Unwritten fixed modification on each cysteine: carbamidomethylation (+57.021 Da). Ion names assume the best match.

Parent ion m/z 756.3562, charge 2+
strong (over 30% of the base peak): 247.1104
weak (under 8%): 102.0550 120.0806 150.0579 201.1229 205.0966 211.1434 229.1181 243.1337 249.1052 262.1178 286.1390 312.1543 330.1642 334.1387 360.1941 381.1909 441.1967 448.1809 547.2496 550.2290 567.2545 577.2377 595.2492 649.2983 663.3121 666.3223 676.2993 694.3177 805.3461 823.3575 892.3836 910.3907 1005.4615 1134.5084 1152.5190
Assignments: y1 150.06; y2 247.11; y3 360.19; b2 205.10; b3 262.12; b6 595.25; b7 694.32; b8 823.36; b9 910.39; b11 1152.52; b6-H2O 577.24; b8-H2O 805.35; b9-H2O 892.38; b10-H2O 1005.46; b11-H2O 1134.51; a6 567.25; a7 666.32; internal SI 201.12; internal LP 211.14; internal EV 229.12; internal IE 243.13; internal GEV 286.14; internal ESI-H2O 312.15; internal ESI 330.16; internal FGE 334.14; imm(E) 102.06; imm(F) 120.08
Match: FGGFGEVESIELPM
ID confidence: high, 99%
Calculated mass: 1510.7014 Da | Mass error: -2.3 ppm | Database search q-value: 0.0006 | From protein: Heterogeneous nuclear ribonucleoprotein D0 (HNRNPD, Q14103) | Specificity: one end was not made by the enzyme

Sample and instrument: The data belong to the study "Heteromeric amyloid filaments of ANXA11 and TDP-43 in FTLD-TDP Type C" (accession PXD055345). The sample analysed here came from Homo sapiens. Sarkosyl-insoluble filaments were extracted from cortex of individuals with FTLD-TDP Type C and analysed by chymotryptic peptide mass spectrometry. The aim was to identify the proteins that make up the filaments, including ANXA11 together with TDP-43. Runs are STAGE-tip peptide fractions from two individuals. The sample: material: prefrontal cortex, sarkosyl-insoluble filament extract; clinical group: FTLD-TDP type C; extract: sarkosyl-insoluble, chymotrypsin digest; fraction: 4. Proteolysis: chymotrypsin. Recorded with HCD fragmentation (instrument: Q Exactive Plus).